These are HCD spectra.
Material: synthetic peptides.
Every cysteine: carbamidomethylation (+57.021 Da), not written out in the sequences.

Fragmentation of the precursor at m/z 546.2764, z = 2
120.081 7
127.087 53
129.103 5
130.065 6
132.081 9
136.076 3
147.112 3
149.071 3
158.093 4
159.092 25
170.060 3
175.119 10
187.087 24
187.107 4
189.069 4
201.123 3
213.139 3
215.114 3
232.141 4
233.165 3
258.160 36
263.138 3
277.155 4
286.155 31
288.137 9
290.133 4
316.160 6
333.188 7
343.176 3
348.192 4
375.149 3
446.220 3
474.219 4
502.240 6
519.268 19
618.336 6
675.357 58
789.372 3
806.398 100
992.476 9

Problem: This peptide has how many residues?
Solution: The peptide is 9 residues long.

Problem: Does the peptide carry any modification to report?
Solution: No, none.

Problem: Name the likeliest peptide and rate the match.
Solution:
- VWMGVWTGR (secure, 99%)

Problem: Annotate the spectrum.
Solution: y1-NH3 = 158.093, imm(W) = 159.092, y1 = 175.119, int(MG) = 189.069, y2-NH3 = 215.114, y2 = 232.141, a2 = 258.160, b2 = 286.155, int(WT) = 288.137, y3-NH3 = 316.160, y3 = 333.188, int(GVW) = 343.176, int(WMG) = 375.149, a4 = 446.220, b4 = 474.219, y4-NH3 = 502.240, y4 = 519.268, y5 = 618.336, y6 = 675.357, y7-NH3 = 789.372, y7 = 806.398, y8 = 992.476

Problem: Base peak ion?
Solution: At m/z 806.398 the ion is y7, which denotes the last 7 residues (MGVWTGR), charge 1+.

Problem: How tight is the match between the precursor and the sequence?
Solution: We calculate m/z 546.2764, so the error is 0.0 ppm.